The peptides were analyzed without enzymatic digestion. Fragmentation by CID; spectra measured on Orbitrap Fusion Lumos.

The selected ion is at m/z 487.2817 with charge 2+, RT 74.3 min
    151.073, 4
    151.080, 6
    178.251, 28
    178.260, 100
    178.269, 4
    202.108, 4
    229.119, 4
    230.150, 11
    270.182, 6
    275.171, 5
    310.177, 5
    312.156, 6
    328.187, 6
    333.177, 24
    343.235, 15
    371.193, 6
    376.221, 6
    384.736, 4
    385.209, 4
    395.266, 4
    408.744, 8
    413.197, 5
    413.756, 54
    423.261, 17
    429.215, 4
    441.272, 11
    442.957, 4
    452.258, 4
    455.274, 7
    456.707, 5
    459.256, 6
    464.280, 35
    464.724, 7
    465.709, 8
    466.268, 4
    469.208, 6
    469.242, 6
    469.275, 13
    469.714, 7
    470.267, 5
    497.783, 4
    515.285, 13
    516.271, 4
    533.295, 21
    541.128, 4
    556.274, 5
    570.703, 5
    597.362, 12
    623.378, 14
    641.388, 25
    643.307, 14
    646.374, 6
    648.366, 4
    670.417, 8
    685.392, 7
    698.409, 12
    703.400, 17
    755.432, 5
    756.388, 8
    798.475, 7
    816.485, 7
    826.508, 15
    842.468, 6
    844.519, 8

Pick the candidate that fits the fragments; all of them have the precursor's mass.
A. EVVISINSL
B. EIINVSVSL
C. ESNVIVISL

EVVISINSL, candidate A. Tally of matched b and y ions: 10 for A, 4 for B and 3 for C.

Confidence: probable
Could also be: EVVIISGTGV (unlikely)
Explained peaks under the best match: 333.18 y3, 533.30 y5, 646.37 y6, 844.52 y8, 229.12 b2, 328.19 b3, 441.27 b4, 641.39 b6, 755.43 b7, 842.47 b8, 515.29 y5-H2O, 516.27 y5-NH3, 826.51 y8-H2O, 310.18 b3-H2O, 423.26 b4-H2O, 623.38 b6-H2O